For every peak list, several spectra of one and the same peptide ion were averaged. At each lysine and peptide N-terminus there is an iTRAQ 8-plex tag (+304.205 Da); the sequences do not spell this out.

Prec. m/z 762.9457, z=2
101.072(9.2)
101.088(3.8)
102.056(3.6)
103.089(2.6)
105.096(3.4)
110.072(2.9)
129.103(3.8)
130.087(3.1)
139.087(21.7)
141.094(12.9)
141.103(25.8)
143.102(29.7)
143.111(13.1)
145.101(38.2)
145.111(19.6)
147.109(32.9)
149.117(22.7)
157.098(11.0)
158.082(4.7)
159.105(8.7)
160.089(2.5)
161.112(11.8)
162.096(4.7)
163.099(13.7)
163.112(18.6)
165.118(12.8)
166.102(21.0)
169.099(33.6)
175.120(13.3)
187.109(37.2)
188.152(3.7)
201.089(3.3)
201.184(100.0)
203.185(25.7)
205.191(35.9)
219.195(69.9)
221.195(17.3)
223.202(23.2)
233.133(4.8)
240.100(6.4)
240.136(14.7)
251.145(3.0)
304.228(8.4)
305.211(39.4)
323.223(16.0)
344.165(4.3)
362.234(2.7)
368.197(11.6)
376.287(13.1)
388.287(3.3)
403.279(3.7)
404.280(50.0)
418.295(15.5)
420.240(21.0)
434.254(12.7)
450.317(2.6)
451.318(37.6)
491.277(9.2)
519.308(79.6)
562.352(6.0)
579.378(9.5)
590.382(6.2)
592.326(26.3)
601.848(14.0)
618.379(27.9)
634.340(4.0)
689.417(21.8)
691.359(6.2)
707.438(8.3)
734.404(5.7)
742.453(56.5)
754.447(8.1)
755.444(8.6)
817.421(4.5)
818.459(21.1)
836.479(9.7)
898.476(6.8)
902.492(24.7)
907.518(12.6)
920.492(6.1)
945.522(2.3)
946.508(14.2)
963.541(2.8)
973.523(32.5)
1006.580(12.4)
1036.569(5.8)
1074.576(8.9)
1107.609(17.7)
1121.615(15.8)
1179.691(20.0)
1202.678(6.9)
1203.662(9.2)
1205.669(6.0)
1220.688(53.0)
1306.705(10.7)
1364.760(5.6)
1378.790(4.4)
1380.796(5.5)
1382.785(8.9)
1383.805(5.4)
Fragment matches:
y1 +K: 451.318
y2 +Q: 579.378
y3 +Q: 707.438
y4 +E: 836.479
y5 +A: 907.518
y6 +V: 1006.580
y7 +D: 1121.615
b1 +V: 404.280
b2 +D: 519.308
b3 +V: 618.379
b4 +A: 689.417
b5 +E: 818.459
b6 +Q: 946.508
b7 +Q: 1074.576
y2-NH3: 562.352
a1: 376.287
a3: 590.382
Q immonium: 101.072
E immonium: 102.056
intact tag: 305.211
Best candidate: VDVAEQQK (confident, 99%)
Mods: only the fixed ones
Theoretical neutral mass: 1523.8769 Da
Backbone bonds with an ion: 7 of 7
Protein: Quinone oxidoreductase 1 (qorA, P28304)
Location: 294-301
Species: Escherichia coli
Residues whose order the peaks leave open: none

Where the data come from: The sample was prepared from Escherichia coli. Peptide fragmentation: HCD.